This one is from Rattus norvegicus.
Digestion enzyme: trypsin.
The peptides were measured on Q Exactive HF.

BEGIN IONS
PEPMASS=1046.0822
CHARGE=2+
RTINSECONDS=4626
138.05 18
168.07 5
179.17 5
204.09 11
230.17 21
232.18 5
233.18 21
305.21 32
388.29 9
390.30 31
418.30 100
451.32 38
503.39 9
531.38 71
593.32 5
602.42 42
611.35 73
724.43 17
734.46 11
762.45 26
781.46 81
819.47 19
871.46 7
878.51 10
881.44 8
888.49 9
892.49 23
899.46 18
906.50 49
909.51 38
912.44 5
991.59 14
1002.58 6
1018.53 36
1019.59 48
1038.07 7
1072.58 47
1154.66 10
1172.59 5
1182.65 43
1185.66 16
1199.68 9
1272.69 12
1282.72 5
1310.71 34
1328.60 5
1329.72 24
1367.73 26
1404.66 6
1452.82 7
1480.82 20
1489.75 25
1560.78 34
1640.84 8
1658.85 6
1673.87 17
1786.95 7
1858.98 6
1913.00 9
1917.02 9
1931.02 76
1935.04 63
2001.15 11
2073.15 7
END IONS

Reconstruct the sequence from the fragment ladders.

Neutral precursor mass: 2090.150 Da, from m/z 1046.0822 at charge 2+.

y fragments, read from the C-terminus, starting with one water and one proton (19.018):
y1 451.32: +432.30 = K(+304.21)
y2 611.35: +160.03 = C(+57.02)
y3 724.43: +113.08 = L/I
y4 781.46: +57.03 = G
y5 909.51: +128.05 = Q
y6 1072.58: +163.07 = Y
y7 1185.66: +113.08 = L/I
y8 1272.69: +87.03 = S
y9 1329.72: +57.03 = G
y10 1489.75: +160.03 = C(+57.02)
y11 1560.78: +71.03 = A
y12 1673.87: +113.09 = L/I
Step from the last y ion to MH+: 417.29 = L/I with the terminal +304.21

b fragments, read from the N-terminus, starting with one proton (1.007):
b1 418.30: +417.29 = L/I with the terminal +304.21
b2 531.38: +113.08 = L/I
b3 602.42: +71.04 = A
b4 762.45: +160.03 = C(+57.02)
b5 819.47: +57.02 = G
b6 906.50: +87.03 = S
b7 1019.59: +113.09 = L/I
b8 1182.65: +163.06 = Y
b9 1310.71: +128.06 = Q
b10 1367.73: +57.02 = G
b11 1480.82: +113.09 = L/I
b12 1640.84: +160.02 = C(+57.02)
The gap from the last b ion to the whole peptide (MH+, less water) is 432.31, which corresponds to K(+304.21)

The peptide matched here is (tmtpro)-LIAC(cam)GSLYQGIC(cam)K(tmtpro); its mass is calculated as 2090.151 Da. The steps do not tell L from I, so the letters chosen there are not shown by the ladders.

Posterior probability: 99%
Fragment matches: tag ion 305.21, a1 390.30, b1 418.30, y1 451.32, a2 503.39, b2 531.38, b3 602.42, y2 611.35, y3 724.43, a4 734.46, b4 762.45, y4 781.46, b5 819.47, a6 878.51, b6-H2O 888.49, y5-NH3 892.49, b6 906.50, y5 909.51, a7 991.59, b7 1019.59, y6 1072.58, a8 1154.66, b8 1182.65, y7 1185.66, y8 1272.69, a9 1282.72, b9 1310.71, y9 1329.72, b10 1367.73, a11 1452.82, b11 1480.82, y10 1489.75, y11 1560.78, b12 1640.84, y12 1673.87